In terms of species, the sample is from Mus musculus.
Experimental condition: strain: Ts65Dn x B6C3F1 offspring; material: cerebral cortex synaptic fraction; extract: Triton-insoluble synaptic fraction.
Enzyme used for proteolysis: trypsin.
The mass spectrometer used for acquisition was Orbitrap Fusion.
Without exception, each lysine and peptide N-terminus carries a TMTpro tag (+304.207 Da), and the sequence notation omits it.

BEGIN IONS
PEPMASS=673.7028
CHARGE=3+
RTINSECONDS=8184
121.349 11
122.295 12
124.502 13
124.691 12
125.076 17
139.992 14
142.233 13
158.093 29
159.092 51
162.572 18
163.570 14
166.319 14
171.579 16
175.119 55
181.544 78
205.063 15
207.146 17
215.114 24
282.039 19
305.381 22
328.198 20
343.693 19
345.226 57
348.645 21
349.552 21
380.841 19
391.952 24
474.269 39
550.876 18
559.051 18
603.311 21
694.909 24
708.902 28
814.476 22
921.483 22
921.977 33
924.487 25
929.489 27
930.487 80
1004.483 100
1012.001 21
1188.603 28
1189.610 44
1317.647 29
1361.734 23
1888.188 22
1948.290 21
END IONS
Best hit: QRLEALGTGWEELGR
Assignment confidence: high, 99%
Chemical formula: C82[13C]7H144N24[15N]2O27
Calculated monoisotopic mass: 2018.0870 Da
Precursor mass error: -0.2 ppm
Intensity explained: 39%
Protein's organism: Mus musculus
Precursor neutral mass: 2018.087 Da
Residues the ladder does not order: Q1-L3, A5-L6, G7-W10, L13-G14
Marked peaks:
- 158.093: y1-NH3
- 159.092: immonium W
- 175.119: y1
- 215.114: y2-NH3
- 328.198: y3-NH3
- 345.226: y3
- 474.269: y4
- 603.311: y5
- 708.902: b10++
- 814.476: b4-NH3
- 1004.483: y9
- 1188.603: y11
- 1317.647: y12